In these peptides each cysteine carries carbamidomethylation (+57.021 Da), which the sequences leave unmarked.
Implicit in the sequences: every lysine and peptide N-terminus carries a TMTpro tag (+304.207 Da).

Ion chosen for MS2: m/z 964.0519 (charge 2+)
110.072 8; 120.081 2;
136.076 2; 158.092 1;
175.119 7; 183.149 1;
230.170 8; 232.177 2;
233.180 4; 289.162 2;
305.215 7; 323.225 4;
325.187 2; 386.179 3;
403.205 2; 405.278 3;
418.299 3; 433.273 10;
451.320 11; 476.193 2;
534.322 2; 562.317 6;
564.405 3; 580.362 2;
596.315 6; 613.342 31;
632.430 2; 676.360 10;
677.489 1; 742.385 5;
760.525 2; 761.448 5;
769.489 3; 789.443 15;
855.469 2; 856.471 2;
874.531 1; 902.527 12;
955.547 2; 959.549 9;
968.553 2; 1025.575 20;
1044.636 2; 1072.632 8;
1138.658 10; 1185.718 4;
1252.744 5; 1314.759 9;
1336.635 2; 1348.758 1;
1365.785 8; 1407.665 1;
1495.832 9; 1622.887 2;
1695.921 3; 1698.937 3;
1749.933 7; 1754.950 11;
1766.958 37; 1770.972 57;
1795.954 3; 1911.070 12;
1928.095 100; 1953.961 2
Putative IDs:
1) QENLIGLLEPINNR	0.99
Formula: C78[13C]7H144N22[15N]2O26
Error: +1.7 ppm
Explained intensity: 40%
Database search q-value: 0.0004
Residues whose order the peaks leave open: P10-I11
Matched peaks: y1-NH3+ at 158.092 | y1+ at 175.119 | y2+ at 289.162 | intact tag at 305.215 | int(PIN) at 325.187 | y3-NH3+ at 386.179 | y3+ at 403.205 | a1+ at 405.278 | b1+ at 433.273 | a2+ at 534.322 | b2+ at 562.317 | y5-NH3+ at 596.315 | y5+ at 613.342 | b3+ at 676.360 | y6+ at 742.385 | a4+ at 761.448 | b4+ at 789.443 | y7+ at 855.469 | y7+ iso1 at 856.471 | a5+ at 874.531 | b5+ at 902.527 | b6+ at 959.549 | y8+ at 968.553 | y9+ at 1025.575 | a7+ at 1044.636 | b7+ at 1072.632 | y10+ at 1138.658 | b8+ at 1185.718 | b9+ at 1314.759 | y12-NH3+ at 1348.758 | y12+ at 1365.785

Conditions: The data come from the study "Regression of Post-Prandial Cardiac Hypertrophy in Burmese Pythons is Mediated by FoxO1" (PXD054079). In terms of species, the sample is from Python bivittatus. The peptides result from digestion with trypsin. Mass spectrometer: Q Exactive HF-X. Multiply charged fragments may be listed at their singly charged m/z, since the data were charge-deconvoluted.